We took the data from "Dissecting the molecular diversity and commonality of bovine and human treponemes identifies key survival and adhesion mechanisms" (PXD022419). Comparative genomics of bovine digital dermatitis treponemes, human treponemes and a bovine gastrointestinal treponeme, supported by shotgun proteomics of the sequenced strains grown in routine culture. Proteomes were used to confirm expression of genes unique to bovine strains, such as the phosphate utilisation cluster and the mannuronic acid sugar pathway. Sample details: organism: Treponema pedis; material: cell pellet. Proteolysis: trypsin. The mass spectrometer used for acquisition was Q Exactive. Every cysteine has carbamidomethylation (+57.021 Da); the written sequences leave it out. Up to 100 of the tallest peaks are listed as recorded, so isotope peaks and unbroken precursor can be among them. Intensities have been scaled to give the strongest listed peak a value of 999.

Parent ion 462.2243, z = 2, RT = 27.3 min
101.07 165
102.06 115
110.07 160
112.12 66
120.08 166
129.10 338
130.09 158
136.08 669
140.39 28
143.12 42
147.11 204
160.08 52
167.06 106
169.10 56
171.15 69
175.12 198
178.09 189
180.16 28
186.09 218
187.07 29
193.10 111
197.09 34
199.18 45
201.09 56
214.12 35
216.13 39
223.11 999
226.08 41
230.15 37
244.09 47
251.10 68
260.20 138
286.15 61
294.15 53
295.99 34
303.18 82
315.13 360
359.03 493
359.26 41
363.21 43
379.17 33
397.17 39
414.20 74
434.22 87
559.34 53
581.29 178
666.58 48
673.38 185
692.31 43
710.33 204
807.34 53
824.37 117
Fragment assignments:
  175.12 y1
  303.18 y2
  434.22 y3
  581.29 y4
  710.33 y5
  824.37 y6
  214.12 b2
  286.15 y2-NH3
  692.31 y5-H2O
  807.34 y6-NH3
  197.09 b2-NH3
  101.07 imm. Q
  102.06 imm. E
  120.08 imm. F
Sequence: VNEFMQR
Assignment confidence: 0.99
Mods: none | Elemental formula: C39H62N12O12S | Monoisotopic mass: 922.4331 Da | Matched intensity: 22% | Measured neutral mass: 922.434 Da | Residues the ladder does not order: none